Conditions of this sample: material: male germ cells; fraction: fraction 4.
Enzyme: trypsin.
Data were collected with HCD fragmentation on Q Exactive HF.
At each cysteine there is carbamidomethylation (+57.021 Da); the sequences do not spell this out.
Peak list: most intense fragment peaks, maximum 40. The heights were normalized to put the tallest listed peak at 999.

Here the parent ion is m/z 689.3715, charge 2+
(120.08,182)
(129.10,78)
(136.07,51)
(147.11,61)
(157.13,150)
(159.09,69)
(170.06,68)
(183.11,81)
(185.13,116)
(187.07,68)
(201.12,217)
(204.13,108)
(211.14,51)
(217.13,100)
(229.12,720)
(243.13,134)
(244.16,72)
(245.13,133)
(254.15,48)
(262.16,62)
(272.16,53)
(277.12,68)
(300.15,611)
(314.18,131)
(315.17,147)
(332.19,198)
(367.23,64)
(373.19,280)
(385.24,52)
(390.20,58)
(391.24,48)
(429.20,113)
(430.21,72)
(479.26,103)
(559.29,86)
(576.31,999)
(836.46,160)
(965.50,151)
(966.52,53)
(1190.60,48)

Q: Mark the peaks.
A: y5+ = 576.31, b2+ = 229.12, b3+ = 300.15, PFQ internal = 373.19, a2+ = 201.12, y3+ = 332.19, immonium F = 120.08, y7+ = 836.46, y8+ = 965.50, AL-CO internal = 157.13, y3-NH3+ = 315.17, LE internal = 243.13, PF internal = 245.13, AL internal = 185.13, DALE internal = 429.20, y2+ = 204.13, y4+ = 479.26, PF-CO internal = 217.13, y5-NH3+ = 559.29, y1-H2O+ = 129.10, PFQG internal = 430.21, DA internal = 187.07, EF internal = 277.12, y1+ = 147.11, LEF internal = 390.20, a3+ = 272.16, LP internal = 211.14

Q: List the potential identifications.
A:
1. IDALEFLPFQGK: firm, 99%

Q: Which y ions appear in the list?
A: y1, y2, y3, y4, y5, y7 and y8.

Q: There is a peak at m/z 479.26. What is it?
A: That peak, m/z 479.26, is y4+: the last 4 residues (FQGK), charge 1+.